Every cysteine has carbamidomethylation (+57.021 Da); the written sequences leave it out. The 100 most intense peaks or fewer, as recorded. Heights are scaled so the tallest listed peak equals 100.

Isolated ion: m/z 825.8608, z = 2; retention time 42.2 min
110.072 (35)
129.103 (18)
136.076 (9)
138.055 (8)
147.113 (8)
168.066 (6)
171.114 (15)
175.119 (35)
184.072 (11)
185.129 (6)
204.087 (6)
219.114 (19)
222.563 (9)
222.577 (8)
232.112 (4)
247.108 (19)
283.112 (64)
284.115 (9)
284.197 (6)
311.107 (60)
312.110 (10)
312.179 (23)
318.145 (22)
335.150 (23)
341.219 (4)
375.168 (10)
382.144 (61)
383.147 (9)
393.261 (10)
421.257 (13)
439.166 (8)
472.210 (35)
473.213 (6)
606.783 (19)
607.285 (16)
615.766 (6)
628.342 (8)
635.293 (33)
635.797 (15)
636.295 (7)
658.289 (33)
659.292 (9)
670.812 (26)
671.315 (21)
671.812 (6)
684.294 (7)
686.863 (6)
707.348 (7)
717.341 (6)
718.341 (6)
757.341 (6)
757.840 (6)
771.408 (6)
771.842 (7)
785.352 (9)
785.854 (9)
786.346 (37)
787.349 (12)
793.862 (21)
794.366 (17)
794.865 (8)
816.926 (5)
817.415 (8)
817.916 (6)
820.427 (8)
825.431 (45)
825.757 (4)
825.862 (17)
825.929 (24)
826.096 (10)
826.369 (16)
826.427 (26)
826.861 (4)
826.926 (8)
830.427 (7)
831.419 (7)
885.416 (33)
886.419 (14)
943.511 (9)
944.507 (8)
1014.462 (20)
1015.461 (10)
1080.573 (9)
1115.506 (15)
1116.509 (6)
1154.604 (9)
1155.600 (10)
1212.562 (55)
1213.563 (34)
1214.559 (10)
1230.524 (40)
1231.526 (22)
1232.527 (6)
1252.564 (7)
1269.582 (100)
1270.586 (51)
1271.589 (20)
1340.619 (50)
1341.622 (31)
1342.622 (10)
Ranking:
1. M[+15.9949]YAGPTEVQWHCR: firm
Mods: oxidation on M1; Precursor mass error: -0.5 ppm; Explained intensity: 69%; Bond coverage: 11 of 12; Organism: Homo sapiens; Observed mass: 1649.707 Da
Peak annotations:
  175.119 y1
  335.150 y2
  472.210 y3
  658.289 y4
  786.346 y5
  885.416 y6
  1014.462 y7
  1115.506 y8
  1212.562 y9
  606.783 y9++
  1269.582 y10
  635.293 y10++
  1340.619 y11
  670.812 y11++
  311.107 b2
  382.144 b3
  439.166 b4
  1252.564 y10-NH3
  247.108 b2-CH4SO
  318.145 b3-CH4SO
  375.168 b4-CH4SO
  283.112 a2
  793.862 prec-CH4SO++
  825.862 prec++
  110.072 immonium H
  136.076 immonium Y
  284.115 a2 iso1
  312.110 b2 iso1
  383.147 b3 iso1
  473.213 y3 iso1
  607.285 y9++ iso1
  635.797 y10++ iso1
  636.295 y10++ iso2
  659.292 y4 iso1
  671.315 y11++ iso1
  671.812 y11++ iso2
  787.349 y5 iso1
  794.366 prec-CH4SO++ iso1
  794.865 prec-CH4SO++ iso2
  826.369 prec++ iso1
  886.419 y6 iso1
  1015.461 y7 iso1
  1116.509 y8 iso1
  1213.563 y9 iso1
  1214.559 y9 iso2
  1270.586 y10 iso1
  1271.589 y10 iso2
  1341.622 y11 iso1
  1342.622 y11 iso2

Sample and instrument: The sample analysed here came from Homo sapiens. Experimental condition: material: bladder tissue; method: LC-MS/MS, Q Exactive HF. Which fragmentation method? HCD.